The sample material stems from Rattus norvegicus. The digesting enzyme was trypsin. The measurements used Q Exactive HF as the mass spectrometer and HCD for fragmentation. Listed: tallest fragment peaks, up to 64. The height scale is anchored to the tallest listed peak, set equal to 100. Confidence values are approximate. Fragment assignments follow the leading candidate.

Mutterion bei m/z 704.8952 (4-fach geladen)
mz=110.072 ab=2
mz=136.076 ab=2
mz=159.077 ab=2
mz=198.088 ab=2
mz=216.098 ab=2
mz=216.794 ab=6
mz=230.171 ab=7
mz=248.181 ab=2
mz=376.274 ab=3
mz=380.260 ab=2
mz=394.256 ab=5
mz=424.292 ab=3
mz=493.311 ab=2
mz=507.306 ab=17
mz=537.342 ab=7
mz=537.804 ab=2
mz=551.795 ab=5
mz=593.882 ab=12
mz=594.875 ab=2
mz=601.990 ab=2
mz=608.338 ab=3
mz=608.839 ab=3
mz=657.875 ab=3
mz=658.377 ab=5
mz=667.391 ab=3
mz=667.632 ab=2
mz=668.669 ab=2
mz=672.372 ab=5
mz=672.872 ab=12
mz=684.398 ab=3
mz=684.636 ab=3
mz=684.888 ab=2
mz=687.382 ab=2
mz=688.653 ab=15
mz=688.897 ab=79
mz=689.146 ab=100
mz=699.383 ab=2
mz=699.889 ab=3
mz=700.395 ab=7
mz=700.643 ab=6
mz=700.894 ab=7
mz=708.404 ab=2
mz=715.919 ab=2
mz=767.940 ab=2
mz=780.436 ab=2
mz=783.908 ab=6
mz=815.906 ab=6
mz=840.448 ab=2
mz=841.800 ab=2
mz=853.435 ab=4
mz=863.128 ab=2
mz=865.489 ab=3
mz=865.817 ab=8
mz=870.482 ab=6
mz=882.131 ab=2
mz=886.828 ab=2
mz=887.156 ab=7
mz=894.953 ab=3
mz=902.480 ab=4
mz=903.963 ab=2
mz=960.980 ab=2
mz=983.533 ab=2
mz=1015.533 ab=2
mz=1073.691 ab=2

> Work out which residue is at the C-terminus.
Lysine, K.

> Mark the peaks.
y1 +K(+229.16) = 376.274; y3++ +NK(+229.16) = 424.292; y5 +PE = 1073.691; y5++ = 537.342; y6++ +L = 593.882; y8++ +ED = 715.919; y9++ +E = 780.436; y11++ +PM(+15.99) = 902.480; y11+++ = 601.990; y13++ +PE = 1015.533; b3++ +(+229.16)-EAK(+229.16) = 394.256; b5++ +PE = 507.306; b10++ = 815.906; y11-CH4SO++ = 870.482; y13-CH4SO++ = 983.533; p-CH4SO++++ = 688.897; p-H2O++++ = 700.395; p-NH3++++ = 700.643; whole tag = 230.171; p-CH4SO++++ iso1 = 689.146; p-NH3++++ iso1 = 700.894

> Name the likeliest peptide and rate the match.
(+229.16)-EAK(+229.16)PEPM(+15.99)EEDLPENK(+229.16)K(+229.16)
Chance of being right: 99%

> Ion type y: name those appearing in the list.
y1, y3, y5, y6, y8, y9, y11 and y13.

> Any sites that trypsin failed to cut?
Missed sites: 1, after K15.